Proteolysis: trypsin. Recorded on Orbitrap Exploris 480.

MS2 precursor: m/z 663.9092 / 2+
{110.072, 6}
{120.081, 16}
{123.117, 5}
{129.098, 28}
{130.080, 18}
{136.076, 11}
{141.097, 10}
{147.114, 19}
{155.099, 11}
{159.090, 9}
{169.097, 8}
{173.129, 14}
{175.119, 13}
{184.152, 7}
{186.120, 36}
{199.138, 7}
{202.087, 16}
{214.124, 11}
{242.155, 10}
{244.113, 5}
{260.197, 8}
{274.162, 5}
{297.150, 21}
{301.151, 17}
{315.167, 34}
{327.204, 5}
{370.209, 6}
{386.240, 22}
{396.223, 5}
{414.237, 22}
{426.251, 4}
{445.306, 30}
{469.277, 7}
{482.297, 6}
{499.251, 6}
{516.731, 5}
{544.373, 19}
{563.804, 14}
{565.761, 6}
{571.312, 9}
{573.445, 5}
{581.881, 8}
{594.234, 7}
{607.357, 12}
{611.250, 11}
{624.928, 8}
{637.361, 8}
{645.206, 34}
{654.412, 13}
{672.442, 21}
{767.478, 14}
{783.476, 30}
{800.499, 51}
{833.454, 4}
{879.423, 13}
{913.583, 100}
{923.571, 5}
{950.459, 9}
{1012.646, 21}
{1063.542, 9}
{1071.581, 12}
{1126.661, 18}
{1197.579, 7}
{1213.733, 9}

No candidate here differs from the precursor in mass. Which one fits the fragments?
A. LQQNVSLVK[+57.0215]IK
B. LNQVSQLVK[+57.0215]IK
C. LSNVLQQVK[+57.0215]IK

Answer C: LSNVLQQVK[+57.0215]IK.

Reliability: 0.90
Fragment ions:
y1 147.11
y2 260.20
y3 445.31
y4 544.37
y5 672.44
y6 800.50
y7 913.58
y8 1012.65
y10 1213.73
y10^2 607.36
b3 315.17
b4 414.24
y6-NH3 783.48
b3-H2O 297.15
b4-H2O 396.22
b6-H2O 637.36
a2 173.13
a4 386.24
SNV internal 301.15
NVL internal 327.20
LQQ internal 370.21
VLQQ internal 469.28